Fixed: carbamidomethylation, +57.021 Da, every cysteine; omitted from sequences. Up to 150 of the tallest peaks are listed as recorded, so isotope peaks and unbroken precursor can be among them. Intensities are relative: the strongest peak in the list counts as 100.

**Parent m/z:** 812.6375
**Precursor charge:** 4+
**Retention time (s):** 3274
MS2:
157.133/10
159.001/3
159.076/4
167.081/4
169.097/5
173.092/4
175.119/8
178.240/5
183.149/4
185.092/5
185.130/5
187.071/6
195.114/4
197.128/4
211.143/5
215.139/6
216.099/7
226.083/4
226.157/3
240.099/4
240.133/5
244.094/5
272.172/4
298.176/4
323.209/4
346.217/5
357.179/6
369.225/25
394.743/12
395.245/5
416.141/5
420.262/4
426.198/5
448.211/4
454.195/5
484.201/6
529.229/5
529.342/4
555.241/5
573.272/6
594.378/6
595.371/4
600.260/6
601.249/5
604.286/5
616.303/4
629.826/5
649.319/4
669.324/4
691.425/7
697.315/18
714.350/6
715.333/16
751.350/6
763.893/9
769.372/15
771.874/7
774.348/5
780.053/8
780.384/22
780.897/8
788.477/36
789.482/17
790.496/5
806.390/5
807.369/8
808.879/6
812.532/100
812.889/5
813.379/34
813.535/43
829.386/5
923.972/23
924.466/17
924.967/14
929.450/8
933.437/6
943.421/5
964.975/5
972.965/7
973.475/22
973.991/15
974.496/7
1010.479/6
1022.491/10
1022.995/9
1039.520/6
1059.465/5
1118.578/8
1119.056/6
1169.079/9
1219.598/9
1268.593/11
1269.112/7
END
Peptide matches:
1. IADGNEITTGTMVSSIDS[Phospho]EKQDSPPPKPPR: toss-up
2. IADGNEITTGTMVSSIDSEKQDS[Phospho]PPPKPPR: toss-up
Protein: Tyrosine-protein phosphatase non-receptor type 12 (Ptpn12, P35831); Neutral mass: 3246.521 Da
Ion assignments, assuming the first:
| m/z | ion |
|---|---|
| 788.48 | y7+ |
| 369.23 | y3+ |
| 923.97 | y17-H3PO4++ |
| 780.38 | y14-H3PO4++ |
| 789.48 | y7+ iso1 |
| 924.47 | y17-H3PO4++ iso1 |
| 924.97 | y17-H3PO4++ iso2 |
| 394.74 | y7++ |
| 157.13 | a2+ |
| 1022.49 | y18++ |
| 1023.00 | y18++ iso1 |
| 175.12 | y1+ |
| 929.45 | y16++ |
| 1118.58 | y10+ |
| 771.87 | y13++ |
| 691.43 | y6+ |
| 972.97 | y17++ |
| 600.26 | b6+ |
| 594.38 | y5+ |
| 357.18 | b4+ |
| 395.25 | y7++ iso1 |
| 829.39 | y14++ |
| 244.09 | internal ADG |
| 454.20 | b5-NH3+ |
| 416.14 | internal DGNE |
| 346.22 | y6++ |
| 185.13 | b2+ |
| 323.21 | internal PPK |
| 420.26 | internal PPPK |
| 272.17 | y2+ |

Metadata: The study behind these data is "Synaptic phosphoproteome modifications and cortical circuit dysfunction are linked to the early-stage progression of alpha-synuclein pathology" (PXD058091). The specimen is from Mus musculus. Conditions of this sample: strain: C57; material: sensorimotor cortex homogenate; treatment: monomeric alpha-synuclein (control); time: 3 months post-injection; extract: phosphopeptide enrichment (PolyMAC). Protease: trypsin. MS instrument: Orbitrap Fusion Lumos | fragmentation: HCD.